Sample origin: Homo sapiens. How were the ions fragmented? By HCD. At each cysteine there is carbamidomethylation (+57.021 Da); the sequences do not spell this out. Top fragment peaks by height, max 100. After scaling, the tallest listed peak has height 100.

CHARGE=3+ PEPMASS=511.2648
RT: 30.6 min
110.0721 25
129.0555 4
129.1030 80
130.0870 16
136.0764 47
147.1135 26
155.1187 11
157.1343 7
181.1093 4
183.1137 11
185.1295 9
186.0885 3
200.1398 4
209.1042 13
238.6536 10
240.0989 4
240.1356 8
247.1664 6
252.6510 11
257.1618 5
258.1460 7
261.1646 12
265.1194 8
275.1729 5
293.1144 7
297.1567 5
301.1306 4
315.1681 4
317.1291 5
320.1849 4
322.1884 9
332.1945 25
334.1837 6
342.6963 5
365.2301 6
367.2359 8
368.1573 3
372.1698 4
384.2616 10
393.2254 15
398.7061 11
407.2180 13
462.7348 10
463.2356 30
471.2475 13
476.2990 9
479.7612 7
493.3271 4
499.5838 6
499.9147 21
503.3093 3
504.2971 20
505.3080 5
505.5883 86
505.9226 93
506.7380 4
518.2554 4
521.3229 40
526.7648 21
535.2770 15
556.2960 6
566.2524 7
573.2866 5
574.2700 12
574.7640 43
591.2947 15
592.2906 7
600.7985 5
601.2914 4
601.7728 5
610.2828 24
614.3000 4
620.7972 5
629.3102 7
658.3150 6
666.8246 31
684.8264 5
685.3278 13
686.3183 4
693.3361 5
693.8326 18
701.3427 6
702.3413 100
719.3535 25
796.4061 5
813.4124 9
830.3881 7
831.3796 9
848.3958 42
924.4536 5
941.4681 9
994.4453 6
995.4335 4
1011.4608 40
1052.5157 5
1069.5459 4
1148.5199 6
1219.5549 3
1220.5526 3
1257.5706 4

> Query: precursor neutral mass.
Neutral mass: 1530.773 Da; formula: (m/z − 1.00728) × 3.

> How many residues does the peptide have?
13 residues in total.

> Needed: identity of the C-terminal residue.
K, lysine.

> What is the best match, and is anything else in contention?
  KAIAHYEQQMGQK (0.99)

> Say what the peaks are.
702.3413 (y(12)^2) | 505.9226 (precursor-NH3^3+i) | 505.5883 (precursor-NH3^3) | 129.1030 (y(1)-H2O) | 136.0764 (imm. Y) | 574.7640 (y(9)^2) | 848.3958 (y(7)) | 521.3229 (b(5)) | 1011.4608 (y(8)) | 666.8246 (y(11)^2) | 463.2356 (y(4)) | 147.1135 (y(1)) | 719.3535 (y(6)) | 110.0721 (imm. H) | 332.1945 (y(3)) | 610.2828 (y(10)^2) | 526.7648 (b(9)-NH3^2) | 504.2971 (b(5)-NH3) | 693.8326 (y(12)-NH3^2) | 130.0870 (y(1)-NH3) | 535.2770 (b(9)^2) | 393.2254 (internal AIAH) | 591.2947 (y(5)) | 209.1042 (internal AH) | 471.2475 (b(8)^2) | 407.2180 (b(7)^2) | 261.1646 (b(5)^2) | 574.2700 (y(5)-NH3) | 398.7061 (b(7)-NH3^2) | 183.1137 (b(2)-NH3) | 252.6510 (b(5)-NH3^2) | 462.7348 (b(8)-NH3^2) | 384.2616 (b(4)) | 322.1884 (internal IAH) | 185.1295 (internal AI) | 367.2359 (b(4)-NH3) | 265.1194 (internal YE-CO) | 157.1343 (internal AI-CO) | 258.1460 (y(2)-NH3) | 629.3102 (b(11)^2) | 293.1144 (internal YE) | 830.3881 (y(7)-H2O) | 566.2524 (y(9)-NH3^2) | 1148.5199 (y(9)) | 658.3150 (y(11)-NH3^2) | 334.1837 (b(6)-NH3^2) | 257.1618 (y(2)-H2O) | 317.1291 (internal QMG) | 601.7728 (y(10)-NH3^2) | 693.3361 (b(12)^2) | 620.7972 (b(11)-NH3^2) | 1052.5157 (b(9)-NH3) | 796.4061 (b(7)-NH3) | 684.8264 (b(12)-NH3^2) | 924.4536 (b(8)-NH3) | 342.6963 (b(6)^2) | 600.7985 (b(10)^2) | 275.1729 (y(2)) | 301.1306 (internal HY) | 315.1681 (y(3)-NH3) | 372.1698 (internal AHY) | 181.1093 (internal AH-CO) | 493.3271 (a(5)) | 1069.5459 (b(9)) | 200.1398 (b(2)) | 186.0885 (internal GQ) | 1220.5526 (y(10)+i) | 503.3093 (b(5)-H2O) | 1219.5549 (y(10))

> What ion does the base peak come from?
The peak at m/z 702.3413 belongs to y(12)^2, i.e. the last 12 residues (AIAHYEQQMGQK), charge 2+.

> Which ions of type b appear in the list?
b2, b4, b5, b6, b7, b8, b9, b10, b11 and b12.

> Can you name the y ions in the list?
y1, y2, y3, y4, y5, y6, y7, y8, y9, y10, y11 and y12.